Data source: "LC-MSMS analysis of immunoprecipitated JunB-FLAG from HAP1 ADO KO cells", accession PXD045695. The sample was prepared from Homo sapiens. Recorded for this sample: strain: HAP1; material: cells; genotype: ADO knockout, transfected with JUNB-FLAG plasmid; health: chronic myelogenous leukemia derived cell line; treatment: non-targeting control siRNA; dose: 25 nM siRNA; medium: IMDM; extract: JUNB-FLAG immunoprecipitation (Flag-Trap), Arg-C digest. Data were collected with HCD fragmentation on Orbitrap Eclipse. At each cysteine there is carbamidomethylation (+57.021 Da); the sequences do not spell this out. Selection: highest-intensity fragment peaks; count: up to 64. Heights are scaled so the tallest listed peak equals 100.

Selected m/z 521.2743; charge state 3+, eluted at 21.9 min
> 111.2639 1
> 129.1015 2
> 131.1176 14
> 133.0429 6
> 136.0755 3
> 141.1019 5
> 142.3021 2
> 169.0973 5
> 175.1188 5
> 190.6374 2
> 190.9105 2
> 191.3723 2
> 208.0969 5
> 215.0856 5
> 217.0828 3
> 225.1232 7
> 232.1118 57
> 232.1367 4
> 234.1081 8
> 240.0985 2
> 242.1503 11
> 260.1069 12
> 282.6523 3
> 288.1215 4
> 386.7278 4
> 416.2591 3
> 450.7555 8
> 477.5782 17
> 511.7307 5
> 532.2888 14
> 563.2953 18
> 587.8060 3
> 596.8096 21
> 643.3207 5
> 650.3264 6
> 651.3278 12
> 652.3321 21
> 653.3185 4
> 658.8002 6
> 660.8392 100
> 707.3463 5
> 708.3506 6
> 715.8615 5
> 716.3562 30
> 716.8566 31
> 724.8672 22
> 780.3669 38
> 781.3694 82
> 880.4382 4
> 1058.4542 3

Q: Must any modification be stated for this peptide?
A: No modifications to list.

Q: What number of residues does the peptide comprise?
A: The peptide is 12 residues long.

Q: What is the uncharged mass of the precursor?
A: The expression (m/z − 1.00728) × 3 evaluates to 1560.801 Da.

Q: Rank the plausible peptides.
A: LQQEYQAREQLR
Conf.: 99%

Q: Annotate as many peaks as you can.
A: 136.0755 (immonium Y); 175.1188 (y(1)); 225.1232 (b(2)-NH3); 242.1503 (b(2)); 386.7278 (y(6)^2+); 416.2591 (y(3)); 450.7555 (y(7)^2+); 532.2888 (y(8)^2+); 587.8060 (y(9)-H2O^2+); 596.8096 (y(9)^2+); 652.3321 (y(10)-NH3^2+); 660.8392 (y(10)^2+); 715.8615 (y(11)-H2O^2+); 716.3562 (y(11)-NH3^2+); 716.8566 (y(11)-NH3^2+ isotope); 724.8672 (y(11)^2+)

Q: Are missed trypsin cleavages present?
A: Missed cleavages: 1; C-terminal to R8.

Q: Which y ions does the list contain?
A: y1, y3, y6, y7, y8, y9, y10 and y11.

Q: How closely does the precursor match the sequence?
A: Compared with the calculated m/z (521.2742), the error amounts to +0.1 ppm.

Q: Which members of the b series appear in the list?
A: b2.